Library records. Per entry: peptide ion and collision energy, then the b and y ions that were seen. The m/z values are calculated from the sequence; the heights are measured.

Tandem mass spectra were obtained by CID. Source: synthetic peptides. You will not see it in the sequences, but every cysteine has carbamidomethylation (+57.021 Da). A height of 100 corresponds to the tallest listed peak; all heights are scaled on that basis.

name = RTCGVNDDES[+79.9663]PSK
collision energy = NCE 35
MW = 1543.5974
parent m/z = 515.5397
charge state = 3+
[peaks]
> 147.113	2% <y1>
> 209.597	3% <b3++>
> 234.145	1% <y2>
> 238.108	6% <b4++>
> 249.602	2% <y4++>
> 258.156	9% <b2>
> 287.642	42% <b5++>
> 314.123	2% <y5++>
> 331.198	12% <y3>
> 344.663	26% <b6++>
> 371.636	8% <y6++>
> 402.177	22% <b7++>
> 418.187	16% <b3>
> 429.150	22% <y7++>
> 459.690	28% <b8++>
> 475.208	56% <b4>
> 486.171	100% <y8++>
> 498.196	62% <y4>
> 524.212	4% <b9++>
> 535.706	4% <y9++>
> 564.216	4% <y10++>
> 574.277	88% <b5>
> 607.711	5% <b10++>
> 627.239	28% <y5>
> 644.232	50% <y11++>
> 688.320	16% <b6>
> 694.755	2% <y12++>
> 699.753	38% <b12++>
> 742.266	22% <y6>
> 803.346	4% <b7>
> 857.292	28% <y7>
> 918.373	2% <b8>
> 971.335	42% <y8>

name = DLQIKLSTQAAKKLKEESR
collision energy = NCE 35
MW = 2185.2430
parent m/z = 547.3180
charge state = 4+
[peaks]
> 229.118	9% <b2>
> 262.151	14% <y2>
> 324.669	1% <y5++>
> 339.873	2% <y8+++>
> 357.177	10% <b3>
> 363.552	3% <y9+++>
> 381.211	2% <y6++>
> 387.231	9% <y10+++>
> 391.194	6% <y3>
> 429.917	6% <y11+++>
> 445.259	8% <y7++>
> 463.600	10% <y12+++>
> 470.261	6% <b4>
> 475.952	5% <b13+++>
> 492.611	8% <y13+++>
> 509.306	6% <y8++>
> 513.647	1% <b14+++>
> 514.293	12% <b9++>
> 520.236	17% <y4>
> 530.305	24% <y14+++>
> 556.345	8% <b15+++>
> 573.004	49% <y15+++>
> 580.343	44% <y10++>
> 585.330	6% <b11++>
> 598.356	5% <b5>
> 599.359	9% <b16+++>
> 610.698	100% <y16+++>
> 642.374	28% <b17+++>
> 644.373	16% <y11++>
> 648.331	92% <y5>
> 649.377	5% <b12++>
> 653.385	53% <y17+++>
> 671.384	3% <b18+++>
> 691.079	1% <y18+++>
> 694.896	15% <y12++>
> 711.440	7% <b6>
> 713.425	5% <b13++>
> 738.412	15% <y13++>
> 761.415	6% <y6>
> 769.967	2% <b14++>
> 794.954	26% <y14++>
> 798.472	3% <b7>
> 859.002	7% <y15++>
> 889.510	3% <y7>
> 899.520	2% <b8>

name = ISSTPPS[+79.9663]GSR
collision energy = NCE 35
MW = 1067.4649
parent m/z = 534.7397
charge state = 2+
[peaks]
> 175.119	3% <y1>
> 201.123	18% <b2>
> 288.155	1% <b3>
> 319.172	4% <y3>
> 340.642	32% <y6++>
> 389.203	15% <b4>
> 391.166	3% <y7++>
> 434.682	10% <y8++>
> 478.198	7% <y9++>
> 486.171	99% <y4>
> 583.224	13% <y5>
> 680.276	100% <y6>
> 781.324	10% <y7>
> 868.356	25% <y8>
> 955.388	7% <y9>

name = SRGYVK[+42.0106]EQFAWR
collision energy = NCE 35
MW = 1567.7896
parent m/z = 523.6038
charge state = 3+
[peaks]
> 175.119	7% <y1>
> 244.140	1% <b2>
> 282.150	2% <b5++>
> 290.156	6% <y4++>
> 354.185	11% <y5++>
> 361.198	29% <y2>
> 367.203	58% <b6++>
> 418.706	8% <y6++>
> 432.235	100% <y3>
> 464.225	6% <b4>
> 495.754	74% <b8++>
> 503.759	19% <y7++>
> 553.293	5% <y8++>
> 563.294	22% <b5>
> 569.288	62% <b9++>
> 579.304	63% <y4>
> 604.807	26% <b10++>
> 634.825	6% <y9++>
> 663.336	2% <y10++>
> 697.846	26% <b11++>
> 707.362	38% <y5>
> 733.399	17% <b6>
> 836.405	35% <y6>
> 862.442	11% <b7>
> 990.500	4% <b8>
> 1006.510	1% <y7>

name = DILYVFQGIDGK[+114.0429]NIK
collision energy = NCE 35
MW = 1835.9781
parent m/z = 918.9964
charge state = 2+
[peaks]
> 342.202	15% <b3>
> 374.240	6% <y3>
> 505.266	21% <b4>
> 543.799	2% <y9++>
> 604.334	25% <b5>
> 616.378	6% <y4>
> 617.333	7% <y10++>
> 666.867	5% <y11++>
> 673.399	39% <y5>
> 732.380	2% <b12++>
> 748.399	25% <y12++>
> 751.403	14% <b6>
> 788.426	100% <y6>
> 789.402	32% <b13++>
> 804.941	11% <y13++>
> 845.944	7% <b14++>
> 861.483	9% <y14++>
> 879.461	15% <b7>
> 901.510	42% <y7>
> 936.483	13% <b8>
> 958.532	59% <y8>
> 1049.567	24% <b9>
> 1086.590	14% <y9>
> 1164.594	7% <b10>
> 1221.615	2% <b11>
> 1233.659	47% <y10>
> 1332.727	19% <y11>
> 1463.753	4% <b12>
> 1495.790	4% <y12>
> 1577.796	2% <b13>
> 1690.880	4% <b14>

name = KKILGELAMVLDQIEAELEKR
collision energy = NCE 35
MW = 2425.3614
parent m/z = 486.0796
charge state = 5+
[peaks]
> 175.119	2% <y1>
> 303.214	2% <y2>
> 328.869	1% <b9+++>
> 329.854	6% <y8+++>
> 361.891	2% <b10+++>
> 372.540	8% <y9+++>
> 373.214	10% <y6++>
> 391.760	2% <b7++>
> 399.586	18% <b11+++>
> 410.882	27% <y10+++>
> 427.279	14% <b8++>
> 432.257	1% <y3>
> 437.735	100% <y7++>
> 448.577	30% <y11+++>
> 492.799	40% <b9++>
> 494.277	61% <y8++>
> 518.309	7% <b14+++>
> 525.280	2% <y13+++>
> 542.333	93% <b10++>
> 545.341	2% <y4>
> 548.959	4% <y14+++>
> 558.306	27% <y9++>
> 561.323	2% <b15+++>
> 585.002	2% <b16+++>
> 598.875	31% <b11++>
> 615.820	57% <y10++>
> 656.389	19% <b12++>
> 665.711	5% <b18+++>
> 669.429	2% <b6>
> 672.362	35% <y11++>
> 720.418	47% <b13++>
> 721.896	17% <y12++>
> 745.420	1% <y6>

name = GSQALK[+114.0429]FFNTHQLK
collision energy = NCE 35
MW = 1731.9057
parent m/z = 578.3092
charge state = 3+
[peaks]
> 260.197	2% <y2>
> 273.119	4% <b3>
> 313.685	2% <y5++>
> 344.156	8% <b4>
> 370.706	5% <y6++>
> 388.255	2% <y3>
> 444.240	6% <y7++>
> 457.241	6% <b5>
> 517.775	25% <y8++>
> 525.314	100% <y4>
> 554.283	4% <b9++>
> 626.362	6% <y5>
> 638.844	32% <y9++>
> 673.336	1% <b11++>
> 695.385	39% <y10++>
> 699.378	5% <b6>
> 730.904	71% <y11++>
> 737.365	2% <b12++>
> 740.405	9% <y6>
> 793.907	3% <b13++>
> 794.933	16% <y12++>
> 846.447	2% <b7>
> 887.473	3% <y7>
> 993.515	1% <b8>
> 1034.542	3% <y8>

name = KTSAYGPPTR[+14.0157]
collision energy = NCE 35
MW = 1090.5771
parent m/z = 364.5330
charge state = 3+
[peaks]
> 189.135	2% <y1>
> 194.613	1% <b4++>
> 242.648	100% <y4++>
> 271.158	56% <y5++>
> 276.145	7% <b5++>
> 290.182	7% <y2>
> 304.656	37% <b6++>
> 352.690	39% <y6++>
> 387.235	85% <y3>
> 388.219	28% <b4>
> 401.708	1% <b8++>
> 431.725	2% <y8++>
> 452.232	1% <b9++>
> 482.248	2% <y9++>
> 484.288	33% <y4>
> 541.309	14% <y5>
> 551.282	30% <b5>
> 608.304	69% <b6>

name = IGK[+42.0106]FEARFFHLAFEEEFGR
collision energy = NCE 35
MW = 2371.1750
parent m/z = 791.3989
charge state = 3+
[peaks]
> 341.218	5% <b3>
> 379.209	7% <y3>
> 383.672	1% <y6++>
> 422.737	1% <b7++>
> 457.206	1% <y7++>
> 488.287	2% <b4>
> 496.272	3% <b8++>
> 508.251	12% <y4>
> 549.267	2% <y9++>
> 569.806	3% <b9++>
> 617.329	10% <b5>
> 637.294	17% <y5>
> 638.335	100% <b10++>
> 688.366	5% <b6>
> 691.330	4% <y11++>
> 694.877	81% <b11++>
> 730.396	48% <b12++>
> 764.865	5% <y12++>
> 766.337	28% <y6>
> 803.930	14% <b13++>
> 842.915	3% <y13++>
> 844.468	6% <b7>
> 868.451	18% <b14++>
> 878.434	15% <y14++>
> 913.405	58% <y7>
> 932.973	11% <b15++>
> 942.955	11% <y15++>
> 984.442	87% <y8>
> 991.536	8% <b8>
> 997.494	17% <b16++>
> 1016.489	37% <y16++>
> 1071.028	5% <b17++>
> 1097.526	39% <y9>
> 1099.539	5% <b18++>
> 1101.542	7% <y17++>
> 1130.053	21% <y18++>
> 1138.604	27% <b9>
> 1234.585	9% <y10>
> 1275.663	6% <b10>

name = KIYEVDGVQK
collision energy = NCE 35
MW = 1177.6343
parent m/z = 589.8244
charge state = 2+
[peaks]
> 242.186	6% <b2>
> 275.171	3% <y2>
> 374.240	1% <y3>
> 387.703	3% <y7++>
> 405.250	4% <b3>
> 431.261	39% <y4>
> 516.772	3% <b9++>
> 525.777	1% <y9++>
> 534.292	5% <b4>
> 546.288	15% <y5>
> 633.361	8% <b5>
> 645.357	20% <y6>
> 748.388	27% <b6>
> 774.399	18% <y7>
> 805.409	5% <b7>
> 904.477	12% <b8>
> 937.463	100% <y8>
> 1032.536	12% <b9>
> 1050.547	50% <y9>

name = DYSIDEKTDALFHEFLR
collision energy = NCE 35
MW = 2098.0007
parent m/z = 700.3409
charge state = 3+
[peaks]
> 279.098	9% <b2>
> 288.203	1% <y2>
> 351.190	24% <y5++>
> 366.130	10% <b3>
> 424.724	15% <y6++>
> 426.193	2% <b7++>
> 435.271	13% <y3>
> 479.214	2% <b4>
> 481.266	4% <y7++>
> 516.785	41% <y8++>
> 534.230	2% <b9++>
> 564.314	27% <y4>
> 569.749	5% <b10++>
> 574.298	4% <y9++>
> 594.241	4% <b5>
> 624.822	13% <y10++>
> 626.291	7% <b11++>
> 688.870	26% <y11++>
> 723.283	3% <b6>
> 753.391	33% <y12++>
> 768.354	6% <b13++>
> 810.904	76% <y13++>
> 832.876	7% <b14++>
> 848.441	23% <y6>
> 851.378	2% <b7>
> 867.446	38% <y14++>
> 906.410	2% <b15++>
> 910.963	100% <y15++>
> 952.426	1% <b8>
> 961.525	4% <y7>
> 962.952	4% <b16++>
> 1032.562	6% <y8>
> 1067.453	13% <b9>
> 1138.490	6% <b10>
> 1147.589	2% <y9>
> 1248.637	3% <y10>
> 1251.574	5% <b11>
> 1398.642	5% <b12>

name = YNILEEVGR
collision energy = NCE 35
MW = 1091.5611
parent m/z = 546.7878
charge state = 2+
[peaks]
> 278.114	80% <b2>
> 331.209	13% <y3>
> 391.198	53% <b3>
> 408.235	5% <y7++>
> 460.251	37% <y4>
> 465.256	1% <y8++>
> 504.282	20% <b4>
> 589.294	84% <y5>
> 633.324	13% <b5>
> 702.378	100% <y6>
> 762.367	5% <b6>
> 815.462	72% <y7>
> 861.435	9% <b7>
> 918.457	2% <b8>
> 929.505	6% <y8>